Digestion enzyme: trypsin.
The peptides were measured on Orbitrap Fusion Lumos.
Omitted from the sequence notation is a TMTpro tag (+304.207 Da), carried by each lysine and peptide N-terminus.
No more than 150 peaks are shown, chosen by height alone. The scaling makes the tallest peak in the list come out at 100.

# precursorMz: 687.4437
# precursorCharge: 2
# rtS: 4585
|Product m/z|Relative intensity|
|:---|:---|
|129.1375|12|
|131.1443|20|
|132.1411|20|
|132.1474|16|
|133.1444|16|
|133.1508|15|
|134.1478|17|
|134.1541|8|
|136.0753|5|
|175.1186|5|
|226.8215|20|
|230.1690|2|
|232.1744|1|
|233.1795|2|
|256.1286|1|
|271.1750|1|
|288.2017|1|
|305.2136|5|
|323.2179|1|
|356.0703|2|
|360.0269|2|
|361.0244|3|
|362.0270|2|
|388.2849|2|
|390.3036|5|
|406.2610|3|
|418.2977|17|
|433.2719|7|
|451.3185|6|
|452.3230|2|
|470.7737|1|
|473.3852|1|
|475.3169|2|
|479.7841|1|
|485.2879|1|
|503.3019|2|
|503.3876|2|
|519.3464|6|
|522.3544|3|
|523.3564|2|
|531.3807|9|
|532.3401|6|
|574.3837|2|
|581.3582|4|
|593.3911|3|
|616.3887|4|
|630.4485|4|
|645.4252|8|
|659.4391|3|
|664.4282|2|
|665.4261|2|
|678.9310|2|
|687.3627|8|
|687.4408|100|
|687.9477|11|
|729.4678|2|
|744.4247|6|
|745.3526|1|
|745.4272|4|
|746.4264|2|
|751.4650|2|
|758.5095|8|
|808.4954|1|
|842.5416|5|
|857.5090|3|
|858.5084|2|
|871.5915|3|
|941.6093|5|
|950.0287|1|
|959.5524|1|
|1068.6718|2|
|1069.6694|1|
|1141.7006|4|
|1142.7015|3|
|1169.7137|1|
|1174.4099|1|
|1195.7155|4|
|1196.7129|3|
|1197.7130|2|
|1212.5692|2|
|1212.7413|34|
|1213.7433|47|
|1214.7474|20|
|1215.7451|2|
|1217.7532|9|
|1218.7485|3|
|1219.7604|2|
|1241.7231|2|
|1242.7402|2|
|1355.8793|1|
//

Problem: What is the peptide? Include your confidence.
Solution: {"QVLLLNTIR": "99%"}

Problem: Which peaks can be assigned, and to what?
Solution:
reporter: 129.14
reporter: 131.14
reporter: 132.14
reporter: 132.15
reporter: 133.14
reporter: 133.15
reporter: 134.15
reporter: 134.15
y1: 175.12
y2-17: 271.18
y2: 288.20
whole tag: 305.21
b1: 433.27
y4-18: 485.29
b2: 532.34
b3: 645.43
precursor-17^2+: 678.93
precursor^2+: 687.44
precursor^2+ isotope: 687.95
y6: 729.47
b4: 758.51
y7: 842.54
b5: 871.59
y8: 941.61
b7-18: 1068.67
b7-18 isotope: 1069.67
Probably co-isolated: IYYITADSYAAAK, 3+, precursor 686.72. Ions: y1 451.32, y2 522.35, b2 581.36, y3 593.39, y4 664.43, b3 744.42, b4 857.51